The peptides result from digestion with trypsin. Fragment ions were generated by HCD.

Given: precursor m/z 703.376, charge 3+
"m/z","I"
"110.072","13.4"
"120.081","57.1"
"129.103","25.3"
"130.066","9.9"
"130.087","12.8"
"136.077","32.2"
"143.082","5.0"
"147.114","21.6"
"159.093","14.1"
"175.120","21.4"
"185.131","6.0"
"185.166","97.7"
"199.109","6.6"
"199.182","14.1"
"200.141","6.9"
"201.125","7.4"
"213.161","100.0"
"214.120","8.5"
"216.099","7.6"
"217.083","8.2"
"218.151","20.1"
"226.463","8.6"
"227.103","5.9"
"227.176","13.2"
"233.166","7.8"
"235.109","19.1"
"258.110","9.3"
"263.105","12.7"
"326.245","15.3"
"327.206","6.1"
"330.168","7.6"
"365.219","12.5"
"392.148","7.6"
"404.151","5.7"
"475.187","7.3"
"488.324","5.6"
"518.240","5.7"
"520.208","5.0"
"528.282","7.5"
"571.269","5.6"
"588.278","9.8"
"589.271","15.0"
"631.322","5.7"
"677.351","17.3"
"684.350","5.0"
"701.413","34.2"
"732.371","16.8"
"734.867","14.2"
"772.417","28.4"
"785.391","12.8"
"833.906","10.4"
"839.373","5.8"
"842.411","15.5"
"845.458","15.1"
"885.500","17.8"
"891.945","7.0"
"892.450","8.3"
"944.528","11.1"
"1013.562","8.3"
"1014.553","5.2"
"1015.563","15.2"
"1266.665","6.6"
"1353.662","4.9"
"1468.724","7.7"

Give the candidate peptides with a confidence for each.
VLIVNTN[Deamidated]SGGHAVIGFYFAK
Match probability: 0.99

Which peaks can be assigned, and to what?
110.072 H immonium, 120.081 F immonium, 129.103 y1-H2O+, 130.087 y1-NH3+, 136.077 Y immonium, 147.114 y1+, 185.166 a2+, 199.182 int LI-CO, 200.141 y2-H2O+, 201.125 y2-NH3+, 213.161 b2+, 214.120 int VN, 216.099 int NT, 217.083 int TN[Deamidated], 218.151 y2+, 227.176 int LI, 326.245 b3+, 327.206 int IVN, 365.219 y3+, 528.282 y4+, 677.351 y13++, 732.371 y6+, 734.867 y14++, 785.391 y15++, 833.906 y16-NH3++, 842.411 y16++, 845.458 y7+, 891.945 y17++, 892.450 y17++ isotope, 944.528 y8+, 1015.563 y9+, 1266.665 y12+, 1468.724 y14+

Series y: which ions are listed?
y1, y2, y3, y4, y6, y7, y8, y9, y12, y13, y14, y15, y16 and y17.

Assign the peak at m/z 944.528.
It is y8+ at m/z 944.528: the last 8 residues (VIGFYFAK), charge 1+.

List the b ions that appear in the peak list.
b2 and b3.